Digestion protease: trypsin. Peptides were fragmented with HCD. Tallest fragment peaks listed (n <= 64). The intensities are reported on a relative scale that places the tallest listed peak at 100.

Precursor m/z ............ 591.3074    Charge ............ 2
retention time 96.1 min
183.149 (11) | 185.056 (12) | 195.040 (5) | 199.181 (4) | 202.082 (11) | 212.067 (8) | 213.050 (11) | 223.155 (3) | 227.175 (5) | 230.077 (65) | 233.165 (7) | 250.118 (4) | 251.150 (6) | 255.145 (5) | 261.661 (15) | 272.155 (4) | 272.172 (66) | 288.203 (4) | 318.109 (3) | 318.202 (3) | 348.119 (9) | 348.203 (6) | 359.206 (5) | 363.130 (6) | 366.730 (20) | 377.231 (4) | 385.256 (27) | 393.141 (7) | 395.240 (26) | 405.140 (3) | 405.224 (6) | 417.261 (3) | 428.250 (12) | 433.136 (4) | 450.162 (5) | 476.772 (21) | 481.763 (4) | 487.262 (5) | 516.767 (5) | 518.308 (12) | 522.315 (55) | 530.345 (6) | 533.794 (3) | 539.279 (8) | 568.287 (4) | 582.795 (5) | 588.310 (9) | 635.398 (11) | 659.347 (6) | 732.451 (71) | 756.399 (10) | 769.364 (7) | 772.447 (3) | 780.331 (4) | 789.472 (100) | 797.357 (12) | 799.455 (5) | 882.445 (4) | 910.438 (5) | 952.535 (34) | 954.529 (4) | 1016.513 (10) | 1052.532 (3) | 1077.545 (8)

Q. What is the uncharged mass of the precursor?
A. Computed: 1180.600 Da. Method: (m/z − 1.00728) × 2.

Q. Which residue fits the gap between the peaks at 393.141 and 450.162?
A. Gap: 57.021 | Match: glycine (G) | Residue mass: 57.021

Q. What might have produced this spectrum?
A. DNYGPIHIPR 99%

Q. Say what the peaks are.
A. 272.172 (y(2)), 385.256 (y(3)), 522.315 (y(4)), 635.398 (y(5)), 318.202 (y(5)^2), 732.451 (y(6)), 366.730 (y(6)^2), 789.472 (y(7)), 395.240 (y(7)^2), 952.535 (y(8)), 476.772 (y(8)^2), 533.794 (y(9)^2), 230.077 (b(2)), 393.141 (b(3)), 450.162 (b(4)), 797.357 (b(7)), 910.438 (b(8)), 255.145 (y(2)-NH3), 772.447 (y(7)-NH3), 212.067 (b(2)-H2O), 213.050 (b(2)-NH3), 433.136 (b(4)-NH3), 780.331 (b(7)-NH3), 202.082 (a(2)), 769.364 (a(7)), 882.445 (a(8)), 582.795 (precursor-NH3^2), 223.155 (int. IH-CO), 251.150 (int. IH), 348.203 (int. PIH), 405.224 (int. GPIH)

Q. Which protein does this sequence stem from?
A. Signal peptidase I (lepB, Q8KCH1), residues 159 to 168.

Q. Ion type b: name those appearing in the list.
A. b2, b3, b4, b7 and b8.